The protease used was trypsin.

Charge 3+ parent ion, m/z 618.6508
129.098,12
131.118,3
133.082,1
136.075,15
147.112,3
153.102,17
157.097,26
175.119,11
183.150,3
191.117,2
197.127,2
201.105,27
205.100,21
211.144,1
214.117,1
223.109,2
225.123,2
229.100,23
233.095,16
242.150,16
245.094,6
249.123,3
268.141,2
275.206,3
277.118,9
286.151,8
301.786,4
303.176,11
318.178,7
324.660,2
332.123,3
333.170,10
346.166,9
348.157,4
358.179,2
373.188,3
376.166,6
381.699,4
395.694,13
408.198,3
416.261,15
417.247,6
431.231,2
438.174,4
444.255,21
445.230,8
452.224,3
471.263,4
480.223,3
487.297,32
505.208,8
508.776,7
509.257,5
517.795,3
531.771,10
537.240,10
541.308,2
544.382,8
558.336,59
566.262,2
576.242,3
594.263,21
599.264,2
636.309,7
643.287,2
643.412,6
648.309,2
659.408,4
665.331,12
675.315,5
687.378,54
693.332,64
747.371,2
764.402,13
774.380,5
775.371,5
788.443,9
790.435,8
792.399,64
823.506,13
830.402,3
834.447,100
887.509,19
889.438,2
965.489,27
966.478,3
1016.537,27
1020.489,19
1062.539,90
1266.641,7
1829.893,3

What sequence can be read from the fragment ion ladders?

The 3+ precursor ion, m/z 618.6508, has neutral mass 1852.931 Da.

y series from the C-terminal end, starting value H2O + H+ (19.018):
y1 175.119: +156.101 = R
y2 303.176: +128.057 = Q
y3 416.261: +113.085 = L/I
y4 487.297: +71.036 = A
y5 558.336: +71.039 = A
y6 687.378: +129.042 = E
y7 834.447: +147.069 = F
y8 965.489: +131.042 = M
y9 1062.539: +97.050 = P
From the final y ion to the full peptide (MH+): 791.40 = a gap, left open

Start at 1.007 (a proton) and follow the b series from the N-terminus:
b 157.097: +156.090 = a gap that fits R, or G + V (order open)
b 480.223: +323.126 = a gap that fits H + W (order open)
b 594.263: +114.040 = N
b 693.332: +99.069 = V
b 792.399: +99.067 = V
b 1020.489: +228.090 = a gap that fits M + P, or N + N (order open)

So far the sequence reads [156.090][323.126]NVVPMFEAALQR, with masses in place of the unread parts. Read L as L or I.

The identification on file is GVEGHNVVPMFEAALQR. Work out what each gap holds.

156.090: GV, 156.090 by calculation
323.126: EGH, 323.123 by calculation
Its calculated mass is 1852.925 Da, and the precursor gives 1852.931.

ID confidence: 99%
Explained peaks: b2 = 157.10; y1 = 175.12; internal-VP = 197.13; internal-PM-28 = 201.11; internal-NV = 214.12; internal-PM = 229.10; internal-LQ = 242.15; internal-FE-28 = 249.12; internal-FE = 277.12; y2-17 = 286.15; y2 = 303.18; internal-FEA = 348.16; internal-PMF = 376.17; internal-GHNV = 408.20; y3 = 416.26; internal-EGHN = 438.17; b9(2+) = 445.23; a5 = 452.22; b5 = 480.22; y4 = 487.30; internal-PMFE = 505.21; y9(2+) = 531.77; y5-17 = 541.31; y5 = 558.34; b6 = 594.26; b7-18 = 675.32; y6 = 687.38; b7 = 693.33; a8 = 764.40; b8-17 = 775.37; b8 = 792.40; y7 = 834.45; y8 = 965.49; b10 = 1020.49; y9 = 1062.54